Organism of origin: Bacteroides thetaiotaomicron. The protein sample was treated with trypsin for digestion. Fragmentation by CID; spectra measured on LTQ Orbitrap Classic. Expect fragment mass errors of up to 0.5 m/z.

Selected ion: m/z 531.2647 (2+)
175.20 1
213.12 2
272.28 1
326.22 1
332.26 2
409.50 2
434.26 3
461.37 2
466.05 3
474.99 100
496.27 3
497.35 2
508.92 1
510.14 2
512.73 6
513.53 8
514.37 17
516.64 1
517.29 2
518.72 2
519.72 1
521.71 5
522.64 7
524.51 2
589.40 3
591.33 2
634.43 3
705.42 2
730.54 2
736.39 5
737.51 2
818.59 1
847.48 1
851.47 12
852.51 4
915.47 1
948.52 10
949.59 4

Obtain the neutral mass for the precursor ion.
1060.515 Da; that is (m/z − 1.00728) times 2.

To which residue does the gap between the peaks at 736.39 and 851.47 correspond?
Gap: 115.08 | Match: aspartate (D) | Residue mass: 115.03

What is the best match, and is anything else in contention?
- IPDFQEGQK - confident, 99%

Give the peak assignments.
332.26 y3 | 589.40 y5 | 736.39 y6 | 851.47 y7 | 948.52 y8 | 474.99 y8++ | 730.54 b6 | 915.47 b8 | 737.51 y6 iso1 | 852.51 y7 iso1 | 949.59 y8 iso1